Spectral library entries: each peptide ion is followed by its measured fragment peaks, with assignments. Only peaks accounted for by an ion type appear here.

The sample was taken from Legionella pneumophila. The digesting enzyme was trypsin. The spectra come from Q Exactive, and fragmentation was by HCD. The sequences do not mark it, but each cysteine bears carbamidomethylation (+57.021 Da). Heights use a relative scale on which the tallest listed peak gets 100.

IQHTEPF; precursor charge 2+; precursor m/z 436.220
102.0555 2 imm. E
110.0717 19 imm. H
120.0811 16 imm. F
166.0864 7 y1
209.0923 2 EP-18 internal
221.1035 9 HT-18 internal
225.1235 2 b2-17
227.1028 3 EP internal
239.1140 9 HT internal
242.1499 4 b2
263.1392 100 y2
266.1249 7 QH internal
305.1532 3 b5^2
328.1504 3 TEP internal
344.6740 2 b6-18^2
350.1460 11 HTE-18 internal
353.6798 7 b6^2
361.1981 3 b3-18
368.1567 11 HTE internal
379.2088 18 b3
462.2462 9 b4-18
480.2570 10 b4
496.2156 4 QHTE internal
581.3046 5 a5
591.2889 19 b5-18
609.2996 19 b5
740.3366 3 y6-18
Match probability: 95%

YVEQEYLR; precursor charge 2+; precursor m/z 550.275
101.0714 2 imm. Q
102.0555 3 imm. E
136.0758 100 imm. Y
158.0926 1 y1-17
175.1191 16 y1
201.1234 3 VE-28 internal
229.1185 2 VE internal
235.1442 100 a2
240.0979 7 EQ-18 internal
258.1085 3 EQ internal
263.1391 20 b2
271.1764 2 y2-17
288.2029 8 y2
369.1406 5 EQE-18 internal
387.1512 2 EQE internal
392.1817 3 b3
434.2401 2 y3-17
451.2664 13 y3
562.2983 2 y4-18
580.3093 15 y4
690.3578 2 y5-18
691.3397 4 y5-17
708.3693 25 y5
819.3990 13 y6-18
837.4107 94 y6
936.4791 16 y7
Match probability: 99%

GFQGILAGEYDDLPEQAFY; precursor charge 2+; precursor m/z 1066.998
101.0715 18 imm. Q
120.0811 88 imm. F
136.0758 9 imm. Y
177.1024 9 a2
182.0813 19 y1
205.0973 8 b2
258.1086 5 AGE internal
299.1713 8 QGI internal
329.1497 50 y2
333.1558 12 b3
347.1715 9 QAF internal
355.1612 100 PEQ internal
390.1772 29 b4
394.1245 4 YDD internal
426.1984 53 PEQA internal
446.2400 5 FQGI internal
475.2667 19 a5
486.2355 5 b5-17
503.2615 22 b5
510.2352 6 y4-18
528.2457 10 y4
573.2672 26 PEQAF internal
588.3507 9 a6
616.3458 13 b6
659.3881 8 a7
669.3735 6 b7-18
687.3830 16 b7
737.3130 5 y6-17
754.3412 48 y6
873.4469 6 b9
1266.5636 6 b12
1361.6384 6 b13-18
1379.6494 11 b13
Match probability: 99%

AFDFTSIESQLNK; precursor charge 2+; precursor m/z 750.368
101.0714 14 imm. Q
120.0811 100 imm. F
129.1024 23 y1-18
147.1129 20 y1
191.1180 59 a2
219.1130 27 b2
261.1552 13 y2
334.1396 46 b3
589.3307 20 y5
718.3738 18 y6
831.4578 14 y7
918.4895 31 y8
1019.5377 28 y9
1166.6064 11 y10
1281.6327 13 y11
Match probability: 90%

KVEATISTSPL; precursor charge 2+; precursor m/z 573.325
102.0556 2 imm. E
132.1021 2 y1
173.0923 2 AT internal
185.0921 2 SP internal
187.1442 3 TI-28 internal
215.1391 2 TI internal
229.1547 100 y2
316.1869 7 y3
529.2995 5 b5
642.3826 2 b6
729.4144 2 b7
899.4845 9 b9-18
917.4956 8 b9
Match probability: 99%